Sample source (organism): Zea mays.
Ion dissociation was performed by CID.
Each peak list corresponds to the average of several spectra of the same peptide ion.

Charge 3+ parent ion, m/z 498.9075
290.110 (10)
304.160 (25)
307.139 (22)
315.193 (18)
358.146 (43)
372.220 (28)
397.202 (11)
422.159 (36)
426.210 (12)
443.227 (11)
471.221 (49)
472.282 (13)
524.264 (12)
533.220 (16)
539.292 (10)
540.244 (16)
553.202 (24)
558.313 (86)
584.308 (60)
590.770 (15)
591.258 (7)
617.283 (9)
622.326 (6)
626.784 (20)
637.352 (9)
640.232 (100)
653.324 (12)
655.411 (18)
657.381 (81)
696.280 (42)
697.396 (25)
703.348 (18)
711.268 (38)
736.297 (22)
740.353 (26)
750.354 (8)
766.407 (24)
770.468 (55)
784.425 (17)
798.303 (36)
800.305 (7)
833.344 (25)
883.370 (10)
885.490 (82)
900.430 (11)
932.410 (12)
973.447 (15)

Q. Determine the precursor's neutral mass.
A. Evaluating 3 × (m/z − 1.00728) gives 1493.701 Da.

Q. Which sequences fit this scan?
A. YGHLLLSASMDC[+57.0215]K
Estimated probability: 0.99

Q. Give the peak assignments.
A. y5 640.232, b5 584.308, b4 471.221, b3 358.146, y6 711.268, y7 798.303, y3 422.159, b6 697.396, b7-H2O 766.407, y4 553.202, y2 307.139, b7 784.425, a4 443.227, y2-NH3 290.110

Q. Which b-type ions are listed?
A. b3, b4, b5, b6 and b7.

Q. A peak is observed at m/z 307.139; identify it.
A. The peak at m/z 307.139 belongs to y2, i.e. the last 2 residues (CK), charge 1+.